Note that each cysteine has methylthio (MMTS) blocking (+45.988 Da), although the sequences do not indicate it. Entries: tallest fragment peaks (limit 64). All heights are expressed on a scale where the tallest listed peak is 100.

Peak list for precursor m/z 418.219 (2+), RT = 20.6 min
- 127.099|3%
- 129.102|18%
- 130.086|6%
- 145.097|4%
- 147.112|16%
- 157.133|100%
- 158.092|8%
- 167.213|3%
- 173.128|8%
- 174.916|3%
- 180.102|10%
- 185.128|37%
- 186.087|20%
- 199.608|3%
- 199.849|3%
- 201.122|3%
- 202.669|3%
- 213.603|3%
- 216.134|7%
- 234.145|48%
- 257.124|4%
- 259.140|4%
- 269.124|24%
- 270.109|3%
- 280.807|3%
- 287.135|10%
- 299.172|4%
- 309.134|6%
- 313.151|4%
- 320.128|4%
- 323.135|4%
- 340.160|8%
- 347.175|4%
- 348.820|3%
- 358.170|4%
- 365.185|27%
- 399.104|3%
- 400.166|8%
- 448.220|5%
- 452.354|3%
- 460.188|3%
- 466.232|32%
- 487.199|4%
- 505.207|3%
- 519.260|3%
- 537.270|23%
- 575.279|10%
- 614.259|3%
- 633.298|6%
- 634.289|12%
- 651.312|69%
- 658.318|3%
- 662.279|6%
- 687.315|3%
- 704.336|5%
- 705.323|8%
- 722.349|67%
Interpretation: LANATMSK
Confidence: very strong
Modified residues: none
Chemical formula: C34H62N10O12S
Calculated mass: 834.4269 Da
Explained intensity: 82%
Protein: RCK N-terminal domain-containing protein (MARPO_0055s0072, A0A2R6WVD4)
Species: Marchantia polymorpha
Order not shown by the fragments: none
Annotation: 147.112 -> y1, 234.145 -> y2, 365.185 -> y3, 466.232 -> y4, 537.270 -> y5, 651.312 -> y6, 722.349 -> y7, 185.128 -> b2, 299.172 -> b3, 129.102 -> y1-H2O, 130.086 -> y1-NH3, 216.134 -> y2-H2O, 347.175 -> y3-H2O, 448.220 -> y4-H2O, 519.260 -> y5-H2O, 633.298 -> y6-H2O, 634.289 -> y6-NH3, 704.336 -> y7-H2O, 705.323 -> y7-NH3, 157.133 -> a2, 158.092 -> int AN-CO, 186.087 -> int AN, 257.124 -> int ANA, 269.124 -> int NAT-H2O, 287.135 -> int NAT, 320.128 -> int TMS, 358.170 -> int ANAT

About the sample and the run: In terms of species, the sample is from Marchantia polymorpha. Peptides were generated by digestion with trypsin. The measurements used Orbitrap Exploris 480 as the mass spectrometer and HCD for fragmentation.